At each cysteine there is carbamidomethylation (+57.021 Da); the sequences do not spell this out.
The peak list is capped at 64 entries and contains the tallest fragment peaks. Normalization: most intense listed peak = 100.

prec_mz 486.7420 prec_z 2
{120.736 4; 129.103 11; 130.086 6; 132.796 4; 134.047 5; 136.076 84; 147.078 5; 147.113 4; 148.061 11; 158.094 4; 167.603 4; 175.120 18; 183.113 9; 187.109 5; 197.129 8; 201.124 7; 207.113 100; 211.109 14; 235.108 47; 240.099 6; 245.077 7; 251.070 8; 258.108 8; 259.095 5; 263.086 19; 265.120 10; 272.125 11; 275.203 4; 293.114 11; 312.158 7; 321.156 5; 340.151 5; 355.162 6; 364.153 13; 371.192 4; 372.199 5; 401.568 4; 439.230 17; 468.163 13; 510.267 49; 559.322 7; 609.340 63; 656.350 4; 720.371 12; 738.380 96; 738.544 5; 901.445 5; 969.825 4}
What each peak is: 136.076 Y immonium; 158.094 y1-NH3; 175.120 y1; 207.113 a2; 235.108 b2; 265.120 internal TY; 293.114 internal YE; 321.156 y2-NH3; 364.153 b3; 439.230 y3; 510.267 y4; 609.340 y5; 720.371 y6-H2O; 738.380 y6; 901.445 y7
Putative IDs: {"AYEVATYR": "very strong, 99%"}
PTMs: none; Chemical formula: C44H65N11O14; Calculated mass: 971.4712 Da; Mass error: -1.8 ppm; Explained intensity: 70%; Bonds covered: 6 of 7; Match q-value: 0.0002; Protein match: Alpha-mannosidase (AO090005001458, Q2UPY6); Position in protein: 1077-1084

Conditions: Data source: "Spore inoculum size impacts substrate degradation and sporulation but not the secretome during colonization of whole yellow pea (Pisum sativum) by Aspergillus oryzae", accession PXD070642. The study covers Lathyrus oleraceus and Aspergillus oryzae RIB40. Aqueous extracts of colonized peas; SDC lysis, TCEP/CAA reduction-alkylation, Lys-C/trypsin digestion, C18 cleanup; nanoLC C18 85 min gradient, Orbitrap Exploris 480 DDA HCD, technical triplicates. The sample: material: aqueous extract of colonized pea; time: 7 days; medium: whole yellow pea (solid-state fermentation). Peptides were produced with trypsin as the protease. Instrument of acquisition: Orbitrap Exploris 480.